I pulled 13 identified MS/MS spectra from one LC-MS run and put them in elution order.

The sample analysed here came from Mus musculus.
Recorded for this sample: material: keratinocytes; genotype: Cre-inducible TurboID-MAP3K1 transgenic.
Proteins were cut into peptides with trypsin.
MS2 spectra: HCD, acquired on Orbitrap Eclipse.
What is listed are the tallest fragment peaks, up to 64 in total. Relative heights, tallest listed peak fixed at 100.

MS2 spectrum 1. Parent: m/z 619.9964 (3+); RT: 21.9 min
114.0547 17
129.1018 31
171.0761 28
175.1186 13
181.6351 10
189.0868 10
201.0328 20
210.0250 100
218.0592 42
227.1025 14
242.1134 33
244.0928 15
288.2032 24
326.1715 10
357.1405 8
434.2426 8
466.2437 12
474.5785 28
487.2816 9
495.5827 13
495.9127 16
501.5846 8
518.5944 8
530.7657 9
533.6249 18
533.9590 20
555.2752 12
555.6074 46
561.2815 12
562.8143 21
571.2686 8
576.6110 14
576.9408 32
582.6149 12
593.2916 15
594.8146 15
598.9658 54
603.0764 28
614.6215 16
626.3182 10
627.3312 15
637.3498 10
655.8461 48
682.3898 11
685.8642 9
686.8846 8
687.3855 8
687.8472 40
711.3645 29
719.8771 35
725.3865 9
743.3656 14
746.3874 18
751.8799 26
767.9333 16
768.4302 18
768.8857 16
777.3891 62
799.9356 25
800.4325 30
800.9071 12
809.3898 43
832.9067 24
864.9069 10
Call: TSAPEVKGDVKGPQM[Oxidation]AVK
Assignment confidence: 90%
Alternatives: n/a
Matched intensity: 22%; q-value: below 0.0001; Order not fixed by the main ion series: T1-S2, P4-E5, K7-D9, V10-K11, G12-K18
What each peak is: [(129.1018, "y1-H2O"), (171.0761, "b2-H2O"), (189.0868, "b2"), (242.1134, "b3-H2O"), (487.2816, "y9²⁺"), (533.6249, "y15³⁺"), (533.9590, "y15³⁺ M+1"), (637.3498, "y12²⁺"), (682.3898, "y7-CH4SO"), (686.8846, "y13²⁺"), (687.3855, "y13²⁺ M+1"), (746.3874, "y7"), (767.9333, "y15-CH4SO²⁺"), (768.4302, "y15-CH4SO²⁺ M+1"), (799.9356, "y15²⁺"), (800.4325, "y15²⁺ M+1")]

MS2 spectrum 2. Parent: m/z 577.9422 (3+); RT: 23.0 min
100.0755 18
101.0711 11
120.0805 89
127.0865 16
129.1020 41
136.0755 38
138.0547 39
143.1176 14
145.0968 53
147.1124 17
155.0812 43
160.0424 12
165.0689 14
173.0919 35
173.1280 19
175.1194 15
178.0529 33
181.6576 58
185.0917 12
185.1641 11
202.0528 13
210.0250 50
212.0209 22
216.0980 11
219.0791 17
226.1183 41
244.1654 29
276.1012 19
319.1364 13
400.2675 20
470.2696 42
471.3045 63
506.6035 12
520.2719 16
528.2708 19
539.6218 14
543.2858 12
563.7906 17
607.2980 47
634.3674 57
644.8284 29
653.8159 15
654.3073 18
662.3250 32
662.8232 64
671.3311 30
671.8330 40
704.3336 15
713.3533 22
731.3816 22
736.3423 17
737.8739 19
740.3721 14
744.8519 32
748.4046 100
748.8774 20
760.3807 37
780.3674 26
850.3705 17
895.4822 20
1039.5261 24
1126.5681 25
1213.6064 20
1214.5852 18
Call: ATAM[Oxidation]QSSGSFNYARPK
Assignment confidence: 99%
Alternatives: n/a
Matched intensity: 62%; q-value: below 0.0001; Order not fixed by the main ion series: A1-T2, G8-S9
What each peak is: [(101.0711, "immonium Q"), (120.0805, "immonium F"), (129.1020, "y1-H2O"), (136.0755, "immonium Y"), (145.0968, "a2"), (147.1124, "y1"), (155.0812, "b2-H2O"), (173.0919, "b2"), (216.0980, "int QS"), (219.0791, "int AM[Oxidation]"), (226.1183, "b3-H2O"), (244.1654, "y2"), (276.1012, "int M[Oxidation]Q"), (400.2675, "y3"), (471.3045, "y4"), (520.2719, "y9²⁺"), (563.7906, "y10²⁺"), (607.2980, "y11²⁺"), (634.3674, "y5"), (662.3250, "y12-H2O²⁺"), (662.8232, "y12-NH3²⁺"), (671.3311, "y12²⁺"), (671.8330, "y12²⁺ M+1"), (731.3816, "y6-NH3"), (736.3423, "y13-NH3²⁺"), (744.8519, "y13²⁺"), (748.4046, "y6"), (780.3674, "y14²⁺"), (895.4822, "y7"), (1039.5261, "y9"), (1126.5681, "y10"), (1213.6064, "y11")]

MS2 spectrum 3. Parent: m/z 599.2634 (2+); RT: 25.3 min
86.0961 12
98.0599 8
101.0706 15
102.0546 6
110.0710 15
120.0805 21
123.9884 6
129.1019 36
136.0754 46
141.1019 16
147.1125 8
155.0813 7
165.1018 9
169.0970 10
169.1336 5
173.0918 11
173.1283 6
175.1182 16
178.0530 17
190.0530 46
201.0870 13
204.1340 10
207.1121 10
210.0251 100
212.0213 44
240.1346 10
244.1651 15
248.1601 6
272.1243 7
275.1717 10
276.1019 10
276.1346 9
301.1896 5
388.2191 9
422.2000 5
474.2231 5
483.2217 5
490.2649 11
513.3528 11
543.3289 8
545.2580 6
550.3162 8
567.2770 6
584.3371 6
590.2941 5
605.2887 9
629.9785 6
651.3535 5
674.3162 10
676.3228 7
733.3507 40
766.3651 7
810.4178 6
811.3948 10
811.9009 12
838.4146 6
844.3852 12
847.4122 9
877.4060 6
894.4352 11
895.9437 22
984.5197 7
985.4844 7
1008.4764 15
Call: [Acetyl]-M[Oxidation]FQGADSQAGK
Assignment confidence: 99%
Alternatives: n/a
Matched intensity: 29%; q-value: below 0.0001; Order not fixed by the main ion series: F2-Q3, S7-Q8
What each peak is: [(101.0706, "immonium Q"), (120.0805, "immonium F"), (129.1019, "y1-H2O"), (147.1125, "y1"), (190.0530, "b1"), (204.1340, "y2"), (275.1717, "y3"), (422.2000, "y9-H2O²⁺"), (490.2649, "y5"), (605.2887, "y6"), (676.3228, "y7"), (733.3507, "y8"), (844.3852, "y9-NH3"), (1008.4764, "y10")]

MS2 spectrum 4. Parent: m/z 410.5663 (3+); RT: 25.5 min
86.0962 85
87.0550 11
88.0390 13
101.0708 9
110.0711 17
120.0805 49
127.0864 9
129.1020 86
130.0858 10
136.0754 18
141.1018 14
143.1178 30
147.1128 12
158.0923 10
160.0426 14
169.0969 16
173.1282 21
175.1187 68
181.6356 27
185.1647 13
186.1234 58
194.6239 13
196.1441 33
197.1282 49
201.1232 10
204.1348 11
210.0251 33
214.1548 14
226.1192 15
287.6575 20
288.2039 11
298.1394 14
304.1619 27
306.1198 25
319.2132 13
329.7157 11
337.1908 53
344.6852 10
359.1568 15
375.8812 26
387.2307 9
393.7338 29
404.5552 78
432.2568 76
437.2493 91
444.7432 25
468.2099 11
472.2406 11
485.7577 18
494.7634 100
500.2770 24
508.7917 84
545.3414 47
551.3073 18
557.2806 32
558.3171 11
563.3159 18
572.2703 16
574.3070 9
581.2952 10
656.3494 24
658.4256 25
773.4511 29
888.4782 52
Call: NVKDDLLKER
Assignment confidence: 99%
Alternatives: n/a
Matched intensity: 38%; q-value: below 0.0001; Order not fixed by the main ion series: N1-V2
What each peak is: [(86.0962, "immonium L/I"), (87.0550, "a1"), (88.0390, "immonium D"), (158.0923, "y1-NH3"), (175.1187, "y1"), (186.1234, "a2"), (304.1619, "y2"), (329.7157, "y5²⁺"), (359.1568, "int KDD"), (387.2307, "y6²⁺"), (432.2568, "y3"), (444.7432, "y7²⁺"), (472.2406, "int KDDL"), (500.2770, "y8-NH3²⁺"), (508.7917, "y8²⁺"), (545.3414, "y4"), (572.2703, "b5"), (658.4256, "y5"), (773.4511, "y6"), (888.4782, "y7")]

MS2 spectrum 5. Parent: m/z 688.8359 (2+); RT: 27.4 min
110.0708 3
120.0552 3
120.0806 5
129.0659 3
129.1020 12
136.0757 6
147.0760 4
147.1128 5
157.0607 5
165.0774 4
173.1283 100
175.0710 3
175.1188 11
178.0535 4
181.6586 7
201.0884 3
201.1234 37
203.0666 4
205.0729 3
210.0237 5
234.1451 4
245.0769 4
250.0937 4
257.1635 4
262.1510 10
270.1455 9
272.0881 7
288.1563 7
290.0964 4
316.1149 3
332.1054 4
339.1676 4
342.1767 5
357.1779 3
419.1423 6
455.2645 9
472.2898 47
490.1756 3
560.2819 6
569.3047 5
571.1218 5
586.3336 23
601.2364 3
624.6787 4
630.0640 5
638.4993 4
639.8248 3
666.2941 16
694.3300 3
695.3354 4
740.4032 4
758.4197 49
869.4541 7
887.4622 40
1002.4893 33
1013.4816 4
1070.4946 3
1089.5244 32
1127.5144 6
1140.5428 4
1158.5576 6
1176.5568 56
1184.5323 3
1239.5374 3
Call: SLSSDEATNPISR
Assignment confidence: 99%
Alternatives: n/a
Matched intensity: 74%; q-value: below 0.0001; Order not fixed by the main ion series: S1-L2, A7-T8, P10-I11
What each peak is: [(147.0760, "int SS-CO"), (157.0607, "int SS-H2O"), (173.1283, "a2"), (175.0710, "int SS"), (175.1188, "y1"), (201.0884, "int EA"), (201.1234, "b2"), (203.0666, "int SD"), (245.0769, "int DE"), (262.1510, "y2"), (270.1455, "b3-H2O"), (288.1563, "b3"), (316.1149, "int DEA"), (357.1779, "b4-H2O"), (419.1423, "int SSDE"), (455.2645, "y4-NH3"), (472.2898, "y4"), (569.3047, "y5-NH3"), (586.3336, "y5"), (740.4032, "y7-H2O"), (758.4197, "y7"), (869.4541, "y8-H2O"), (887.4622, "y8"), (1002.4893, "y9"), (1089.5244, "y10"), (1176.5568, "y11")]

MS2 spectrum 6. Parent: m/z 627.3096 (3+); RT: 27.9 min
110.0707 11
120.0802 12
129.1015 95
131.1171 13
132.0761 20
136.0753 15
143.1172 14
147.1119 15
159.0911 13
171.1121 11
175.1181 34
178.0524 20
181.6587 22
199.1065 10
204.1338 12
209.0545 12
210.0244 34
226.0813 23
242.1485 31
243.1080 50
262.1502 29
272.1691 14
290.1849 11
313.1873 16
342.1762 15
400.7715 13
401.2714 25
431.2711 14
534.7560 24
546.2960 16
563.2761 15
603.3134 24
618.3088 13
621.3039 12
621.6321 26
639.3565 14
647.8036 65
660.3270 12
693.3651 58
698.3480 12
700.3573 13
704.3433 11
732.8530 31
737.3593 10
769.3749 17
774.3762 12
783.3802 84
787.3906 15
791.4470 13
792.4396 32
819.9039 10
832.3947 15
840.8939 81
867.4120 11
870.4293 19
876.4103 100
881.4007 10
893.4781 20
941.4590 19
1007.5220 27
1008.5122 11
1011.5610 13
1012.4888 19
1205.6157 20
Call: KADTGIPESFRDTAESR
Assignment confidence: 99%
Alternatives: n/a
Matched intensity: 36%; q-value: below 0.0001; Order not fixed by the main ion series: P7-E8, S9-D12, T13-E15
What each peak is: [(120.0802, "immonium F"), (175.1181, "y1"), (262.1502, "y2"), (534.7560, "y9²⁺"), (563.2761, "y5"), (621.3039, "prec-H2O³⁺"), (621.6321, "prec-NH3³⁺"), (647.8036, "y11²⁺"), (704.3433, "y12²⁺"), (732.8530, "y13²⁺"), (774.3762, "y14-H2O²⁺"), (783.3802, "y14²⁺"), (840.8939, "y15²⁺"), (867.4120, "y16-H2O²⁺"), (876.4103, "y16²⁺")]

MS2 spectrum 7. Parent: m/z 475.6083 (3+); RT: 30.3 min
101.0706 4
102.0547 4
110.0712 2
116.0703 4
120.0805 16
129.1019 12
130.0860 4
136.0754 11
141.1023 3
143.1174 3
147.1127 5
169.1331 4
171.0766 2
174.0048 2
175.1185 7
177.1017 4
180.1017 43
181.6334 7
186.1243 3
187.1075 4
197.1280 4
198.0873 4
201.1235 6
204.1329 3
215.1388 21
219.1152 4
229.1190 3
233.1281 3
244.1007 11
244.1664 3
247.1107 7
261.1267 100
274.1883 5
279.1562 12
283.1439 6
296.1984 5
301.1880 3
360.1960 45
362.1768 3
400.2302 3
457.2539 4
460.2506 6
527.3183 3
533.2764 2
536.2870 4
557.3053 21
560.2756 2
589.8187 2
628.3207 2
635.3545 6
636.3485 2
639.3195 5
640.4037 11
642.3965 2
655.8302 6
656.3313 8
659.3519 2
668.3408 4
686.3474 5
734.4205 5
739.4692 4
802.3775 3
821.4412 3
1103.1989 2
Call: KPTVTIVEPGEVR
Assignment confidence: 99%
Alternatives: n/a
Matched intensity: 16%; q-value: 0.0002; Order not fixed by the main ion series: K1-T5, G10-E11
What each peak is: [(102.0547, "immonium E"), (175.1185, "y1"), (274.1883, "y2"), (279.1562, "y5²⁺"), (460.2506, "y4"), (527.3183, "b5"), (557.3053, "y5"), (640.4037, "b6"), (668.3408, "y6-H2O"), (686.3474, "y6"), (739.4692, "b7")]

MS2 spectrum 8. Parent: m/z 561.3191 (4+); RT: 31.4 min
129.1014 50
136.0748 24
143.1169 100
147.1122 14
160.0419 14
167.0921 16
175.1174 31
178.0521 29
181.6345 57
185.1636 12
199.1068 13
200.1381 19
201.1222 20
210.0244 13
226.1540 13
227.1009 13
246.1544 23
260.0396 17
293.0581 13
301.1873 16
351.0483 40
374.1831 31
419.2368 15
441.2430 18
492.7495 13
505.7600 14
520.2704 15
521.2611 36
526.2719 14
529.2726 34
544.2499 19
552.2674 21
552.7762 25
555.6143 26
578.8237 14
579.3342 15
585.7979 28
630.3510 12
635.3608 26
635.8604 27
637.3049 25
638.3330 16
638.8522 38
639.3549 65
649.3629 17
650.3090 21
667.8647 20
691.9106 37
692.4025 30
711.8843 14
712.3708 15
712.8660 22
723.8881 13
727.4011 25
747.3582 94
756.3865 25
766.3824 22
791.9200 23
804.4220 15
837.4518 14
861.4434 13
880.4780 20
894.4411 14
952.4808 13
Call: SPKPAPAPKPQGLILPESGTTR
Assignment confidence: 90%
Alternatives: n/a
Matched intensity: 21%; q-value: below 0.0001; Order not fixed by the main ion series: S1-A7, P8-G12, S18-T21
What each peak is: [(175.1174, "y1"), (374.1831, "y7²⁺"), (521.2611, "y5"), (578.8237, "b12²⁺"), (635.3608, "b13²⁺"), (635.8604, "b13²⁺ M+1"), (649.3629, "b7"), (650.3090, "y6"), (691.9106, "b14²⁺"), (747.3582, "y7")]

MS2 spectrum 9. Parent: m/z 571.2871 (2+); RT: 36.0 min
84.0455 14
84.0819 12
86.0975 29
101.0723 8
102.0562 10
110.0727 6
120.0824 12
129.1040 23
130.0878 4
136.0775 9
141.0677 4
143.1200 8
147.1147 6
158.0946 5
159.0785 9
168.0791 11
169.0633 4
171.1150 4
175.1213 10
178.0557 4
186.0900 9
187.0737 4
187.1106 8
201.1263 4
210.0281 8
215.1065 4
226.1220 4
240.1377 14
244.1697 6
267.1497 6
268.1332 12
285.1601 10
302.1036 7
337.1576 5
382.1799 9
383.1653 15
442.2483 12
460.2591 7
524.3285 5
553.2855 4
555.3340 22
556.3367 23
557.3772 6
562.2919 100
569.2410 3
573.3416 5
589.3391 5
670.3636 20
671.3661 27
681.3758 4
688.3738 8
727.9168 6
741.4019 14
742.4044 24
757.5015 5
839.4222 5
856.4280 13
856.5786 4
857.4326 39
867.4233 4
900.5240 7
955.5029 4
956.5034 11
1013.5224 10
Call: QGVVSVM[Oxidation]SYR
Assignment confidence: 90%
Alternatives: n/a
Matched intensity: 37%; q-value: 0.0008; Order not fixed by the main ion series: V4-Y9
What each peak is: [(84.0455, "immonium Q-NH3"), (101.0723, "a1"), (136.0775, "immonium Y"), (158.0946, "a2"), (168.0791, "b2-H2O"), (169.0633, "b2-NH3"), (175.1213, "y1"), (186.0900, "b2"), (267.1497, "b3-H2O"), (268.1332, "b3-NH3"), (285.1601, "b3"), (562.2919, "prec-H2O²⁺"), (839.4222, "y7-H2O"), (857.4326, "y7"), (956.5034, "y8"), (1013.5224, "y9")]

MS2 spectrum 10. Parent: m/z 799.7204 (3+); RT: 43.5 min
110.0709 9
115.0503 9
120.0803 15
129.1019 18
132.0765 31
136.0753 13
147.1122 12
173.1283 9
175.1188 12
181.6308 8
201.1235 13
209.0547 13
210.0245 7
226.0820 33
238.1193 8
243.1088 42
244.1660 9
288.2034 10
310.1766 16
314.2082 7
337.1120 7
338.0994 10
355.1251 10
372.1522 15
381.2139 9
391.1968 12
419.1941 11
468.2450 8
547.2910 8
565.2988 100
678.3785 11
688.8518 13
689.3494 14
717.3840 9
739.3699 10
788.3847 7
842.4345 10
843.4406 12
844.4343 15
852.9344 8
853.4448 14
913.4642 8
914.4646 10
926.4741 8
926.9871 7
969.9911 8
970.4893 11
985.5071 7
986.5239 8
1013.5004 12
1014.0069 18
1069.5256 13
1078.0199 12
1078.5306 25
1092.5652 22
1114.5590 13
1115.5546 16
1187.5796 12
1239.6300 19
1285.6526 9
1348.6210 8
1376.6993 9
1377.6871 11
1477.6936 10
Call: NQESSFNLTHFGTQQIPSAYK
Assignment confidence: 99%
Alternatives: n/a
Matched intensity: 62%; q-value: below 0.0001; Order not fixed by the main ion series: N1-Q2, N7-L8, G12-Q15
What each peak is: [(110.0709, "immonium H"), (120.0803, "immonium F"), (129.1019, "y1-H2O"), (136.0753, "immonium Y"), (147.1122, "y1"), (226.0820, "b2-NH3"), (243.1088, "b2"), (310.1766, "y2"), (355.1251, "b3-NH3"), (372.1522, "b3"), (381.2139, "y3"), (419.1941, "int PSAY"), (468.2450, "y4"), (547.2910, "y5-H2O"), (565.2988, "y5"), (678.3785, "y6"), (688.8518, "y12²⁺"), (689.3494, "y12²⁺ M+1"), (739.3699, "y13²⁺"), (844.4343, "y15-NH3²⁺"), (852.9344, "y15²⁺"), (926.4741, "y16²⁺"), (969.9911, "y17²⁺"), (970.4893, "y17²⁺ M+1"), (1013.5004, "y18²⁺"), (1014.0069, "y18²⁺ M+1"), (1069.5256, "y19-NH3²⁺"), (1078.0199, "y19²⁺"), (1078.5306, "y19²⁺ M+1"), (1092.5652, "y10"), (1239.6300, "y11"), (1376.6993, "y12")]

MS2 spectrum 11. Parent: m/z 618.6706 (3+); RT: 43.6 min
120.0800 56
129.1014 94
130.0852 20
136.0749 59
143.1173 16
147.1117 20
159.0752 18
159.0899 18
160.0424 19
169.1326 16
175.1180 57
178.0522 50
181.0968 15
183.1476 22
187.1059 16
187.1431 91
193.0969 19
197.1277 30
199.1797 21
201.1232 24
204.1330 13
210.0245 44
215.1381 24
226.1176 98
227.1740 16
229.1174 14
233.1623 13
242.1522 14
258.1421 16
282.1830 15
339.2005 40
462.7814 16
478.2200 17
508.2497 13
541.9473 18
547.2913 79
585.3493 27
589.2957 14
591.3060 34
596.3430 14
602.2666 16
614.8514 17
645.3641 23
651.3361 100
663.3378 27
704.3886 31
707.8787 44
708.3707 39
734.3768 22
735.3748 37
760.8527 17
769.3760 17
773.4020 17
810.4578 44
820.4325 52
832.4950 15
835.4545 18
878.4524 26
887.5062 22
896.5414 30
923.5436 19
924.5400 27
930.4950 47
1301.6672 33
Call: TLPQLPNEEKLLESSR
Assignment confidence: 99%
Alternatives: n/a
Matched intensity: 33%; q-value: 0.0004; Order not fixed by the main ion series: T1-L2, P3-Q4, P6-E9, E13-S15
What each peak is: [(175.1180, "y1"), (187.1431, "a2"), (197.1277, "b2-H2O"), (215.1381, "b2"), (339.2005, "int LPQ"), (478.2200, "y4"), (547.2913, "y14³⁺"), (591.3060, "y5"), (651.3361, "y11²⁺"), (704.3886, "y6"), (707.8787, "y12²⁺"), (820.4325, "y14²⁺"), (832.4950, "y7"), (1301.6672, "y11")]

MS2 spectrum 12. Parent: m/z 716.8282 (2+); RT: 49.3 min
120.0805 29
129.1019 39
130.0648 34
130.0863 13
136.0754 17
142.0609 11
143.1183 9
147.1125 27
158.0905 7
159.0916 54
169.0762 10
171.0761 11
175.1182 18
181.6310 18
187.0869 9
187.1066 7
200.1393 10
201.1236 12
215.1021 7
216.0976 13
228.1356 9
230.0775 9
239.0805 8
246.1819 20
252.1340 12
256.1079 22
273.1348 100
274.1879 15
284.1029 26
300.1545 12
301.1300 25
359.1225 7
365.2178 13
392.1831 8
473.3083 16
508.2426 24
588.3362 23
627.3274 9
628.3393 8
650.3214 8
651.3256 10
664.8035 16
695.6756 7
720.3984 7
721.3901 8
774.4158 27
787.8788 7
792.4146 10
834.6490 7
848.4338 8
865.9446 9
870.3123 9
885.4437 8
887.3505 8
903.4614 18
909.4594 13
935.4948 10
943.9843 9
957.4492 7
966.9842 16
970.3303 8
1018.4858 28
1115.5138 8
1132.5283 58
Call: NWNDEWDNLVK
Assignment confidence: 99%
Alternatives: n/a
Matched intensity: 49%; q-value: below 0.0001; Order not fixed by the main ion series: N1-W2, N8-L9
What each peak is: [(129.1019, "y1-H2O"), (130.0863, "y1-NH3"), (147.1125, "y1"), (159.0916, "immonium W"), (200.1393, "int NL-CO"), (228.1356, "int NL"), (230.0775, "int ND"), (246.1819, "y2"), (273.1348, "a2"), (284.1029, "b2-NH3"), (301.1300, "b2"), (359.1225, "int NDE"), (473.3083, "y4"), (588.3362, "y5"), (774.4158, "y6"), (885.4437, "y7-H2O"), (903.4614, "y7"), (1018.4858, "y8"), (1132.5283, "y9")]

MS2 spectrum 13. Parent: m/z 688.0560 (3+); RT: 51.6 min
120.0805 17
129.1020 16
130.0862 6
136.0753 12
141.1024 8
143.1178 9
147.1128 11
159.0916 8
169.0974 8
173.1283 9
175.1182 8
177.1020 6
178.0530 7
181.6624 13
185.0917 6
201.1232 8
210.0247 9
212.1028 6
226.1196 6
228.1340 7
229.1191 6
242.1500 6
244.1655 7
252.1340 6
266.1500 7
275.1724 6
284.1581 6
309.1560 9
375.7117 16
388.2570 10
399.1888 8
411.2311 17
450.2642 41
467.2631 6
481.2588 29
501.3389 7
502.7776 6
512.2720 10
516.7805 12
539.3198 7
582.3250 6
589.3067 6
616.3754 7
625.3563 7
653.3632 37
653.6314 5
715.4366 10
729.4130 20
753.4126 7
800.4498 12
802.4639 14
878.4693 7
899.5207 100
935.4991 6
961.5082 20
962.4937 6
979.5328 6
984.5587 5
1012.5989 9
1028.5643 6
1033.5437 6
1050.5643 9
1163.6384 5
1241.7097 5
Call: APVSLANPAGTALPSVDLLQK
Assignment confidence: 98%
Alternatives: n/a
Matched intensity: 62%; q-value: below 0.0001; Order not fixed by the main ion series: A1-P2, V3-A6, P8-A9
What each peak is: [(129.1020, "y1-H2O"), (130.0862, "y1-NH3"), (141.1024, "a2"), (147.1128, "y1"), (169.0974, "b2"), (173.1283, "int SL-CO"), (185.0917, "int PS"), (201.1232, "int SL"), (212.1028, "int NP"), (226.1196, "int PAG"), (229.1191, "int DL"), (242.1500, "int LQ"), (275.1724, "y2"), (388.2570, "y3"), (399.1888, "int PSVD"), (450.2642, "y8²⁺"), (501.3389, "y4"), (512.2720, "int PSVDL"), (539.3198, "b6"), (582.3250, "int PVSLAN"), (616.3754, "y5"), (625.3563, "int PSVDLL"), (653.3632, "b7"), (715.4366, "y6"), (753.4126, "y15-H2O²⁺"), (802.4639, "y7"), (878.4693, "b10"), (899.5207, "y8"), (961.5082, "b11-H2O"), (962.4937, "b11-NH3"), (979.5328, "b11"), (1012.5989, "y9"), (1033.5437, "b12-NH3"), (1050.5643, "b12"), (1163.6384, "b13"), (1241.7097, "y12")]